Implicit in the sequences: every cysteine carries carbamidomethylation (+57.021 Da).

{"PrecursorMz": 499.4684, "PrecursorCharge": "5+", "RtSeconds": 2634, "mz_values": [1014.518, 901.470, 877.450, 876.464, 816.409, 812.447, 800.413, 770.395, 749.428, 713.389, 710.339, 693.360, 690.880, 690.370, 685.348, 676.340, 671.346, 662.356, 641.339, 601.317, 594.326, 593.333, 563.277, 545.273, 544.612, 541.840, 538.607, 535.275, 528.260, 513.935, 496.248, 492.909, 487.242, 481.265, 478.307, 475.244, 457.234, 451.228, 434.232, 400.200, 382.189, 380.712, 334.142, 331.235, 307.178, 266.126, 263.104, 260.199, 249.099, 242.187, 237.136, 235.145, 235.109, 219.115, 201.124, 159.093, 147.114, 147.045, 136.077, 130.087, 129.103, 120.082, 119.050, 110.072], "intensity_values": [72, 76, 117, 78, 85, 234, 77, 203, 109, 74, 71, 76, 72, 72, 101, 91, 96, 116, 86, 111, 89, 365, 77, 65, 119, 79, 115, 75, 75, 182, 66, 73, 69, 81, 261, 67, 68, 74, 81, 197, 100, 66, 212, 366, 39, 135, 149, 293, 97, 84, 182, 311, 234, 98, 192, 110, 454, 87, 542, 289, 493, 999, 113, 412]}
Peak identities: y1 +K = 147.114, y2 +L = 260.199, y3 +A = 331.235, y4 +F = 478.307, y5 +D = 593.333, y7 +GV = 749.428, b3 +YVH = 400.200, b4 +Q = 528.260, b5 +L = 641.339, b11^3 = 487.242, b13^2 +AT = 816.409, b13^3 = 544.612, b15^2 +IG = 901.470, b15^3 = 601.317, y1-18 = 129.103, y1-17 = 130.087, y2-18 = 242.187, b3-18 = 382.189, b6-18 = 770.395, a2 = 235.145, FA internal = 219.115, FS internal = 235.109, VH internal = 237.136, DF internal = 263.104, HQ internal = 266.126, DFA internal = 334.142, HYR internal = 457.234, immonium H = 110.072, immonium F = 120.082, immonium Y = 136.077
Top candidate: YVHQLFSQHYRATIGVDFALK, probability 99%
Precursor error: +3.7 ppm | Intensity explained: 69% | Backbone bonds with an ion: 12 of 20 | Precursor neutral mass: 2492.306 Da

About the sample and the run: The biological material was derived from Homo sapiens. Proteolysis was carried out with trypsin. MS/MS fragmentation: HCD.